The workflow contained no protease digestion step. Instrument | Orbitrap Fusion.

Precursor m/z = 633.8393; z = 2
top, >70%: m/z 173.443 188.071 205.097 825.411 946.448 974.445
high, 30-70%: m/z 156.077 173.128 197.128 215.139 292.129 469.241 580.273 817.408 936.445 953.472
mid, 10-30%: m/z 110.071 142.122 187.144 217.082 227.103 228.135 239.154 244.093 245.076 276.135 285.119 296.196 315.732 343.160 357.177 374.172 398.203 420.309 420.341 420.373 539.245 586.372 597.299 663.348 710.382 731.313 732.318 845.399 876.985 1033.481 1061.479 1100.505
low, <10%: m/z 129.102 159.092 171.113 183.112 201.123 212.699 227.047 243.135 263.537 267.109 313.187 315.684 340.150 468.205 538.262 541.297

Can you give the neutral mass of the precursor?
First m/z − 1.00728, then × 2: 1265.664 Da.

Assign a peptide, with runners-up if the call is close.
LTVQDIQALEH
Confidence in the match: 99%
Alternatives: none found

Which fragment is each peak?
110.071 -> immonium H; 156.077 -> y1; 187.144 -> a2; 197.128 -> b2-H2O; 215.139 -> b2; 267.109 -> y2-H2O; 285.119 -> y2; 296.196 -> b3-H2O; 313.187 -> int IQA; 343.160 -> int VQD; 357.177 -> int QDI; 398.203 -> y3; 469.241 -> y4; 580.273 -> y5-NH3; 597.299 -> y5; 710.382 -> y6; 825.411 -> y7; 936.445 -> y8-NH3; 953.472 -> y8